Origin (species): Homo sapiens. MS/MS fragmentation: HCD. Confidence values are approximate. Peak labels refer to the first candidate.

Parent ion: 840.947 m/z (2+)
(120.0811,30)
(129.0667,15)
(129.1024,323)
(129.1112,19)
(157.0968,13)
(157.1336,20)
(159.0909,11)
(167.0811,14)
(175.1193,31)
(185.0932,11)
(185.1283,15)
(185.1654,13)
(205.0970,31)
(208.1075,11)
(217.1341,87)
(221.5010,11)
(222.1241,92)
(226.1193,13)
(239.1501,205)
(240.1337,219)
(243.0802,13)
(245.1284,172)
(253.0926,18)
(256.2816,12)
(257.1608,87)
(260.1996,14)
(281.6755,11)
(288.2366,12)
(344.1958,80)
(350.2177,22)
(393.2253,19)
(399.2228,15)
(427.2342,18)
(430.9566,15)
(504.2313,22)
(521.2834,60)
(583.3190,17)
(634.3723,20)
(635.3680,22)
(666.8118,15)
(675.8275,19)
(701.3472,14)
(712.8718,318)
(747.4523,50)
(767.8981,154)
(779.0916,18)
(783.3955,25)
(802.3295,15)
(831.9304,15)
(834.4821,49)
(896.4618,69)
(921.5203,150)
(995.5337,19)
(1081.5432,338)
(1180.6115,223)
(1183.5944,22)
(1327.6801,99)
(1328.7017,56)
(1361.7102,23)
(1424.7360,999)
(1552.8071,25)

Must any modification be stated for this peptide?
Yes (carbamidomethylation on C6).

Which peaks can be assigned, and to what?
m/z 1424.74: y12
m/z 1081.54: y9
m/z 712.87: y12^2
m/z 1180.61: y10
m/z 240.13: b2-17
m/z 239.15: b2-18
m/z 245.13: int. PF
m/z 767.90: y13-18^2
m/z 921.52: y8
m/z 1327.68: y11
m/z 257.16: b2
m/z 217.13: int. PF-28
m/z 344.20: int. PFV
m/z 521.28: y4
m/z 747.45: y6
m/z 834.48: y7
m/z 175.12: y1
m/z 120.08: F immonium
m/z 1552.81: y13
m/z 504.23: int. PFVC[Carbamidomethyl]
m/z 634.37: y5
m/z 393.23: y3
m/z 583.32: b5-17
m/z 226.12: int. QP

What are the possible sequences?
KQPFVC[Carbamidomethyl]SSLLQFAR (confident)

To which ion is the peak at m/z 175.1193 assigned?
For m/z 175.1193, the assignment is y1: the last residue (R), charge 1+.

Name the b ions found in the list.
b2.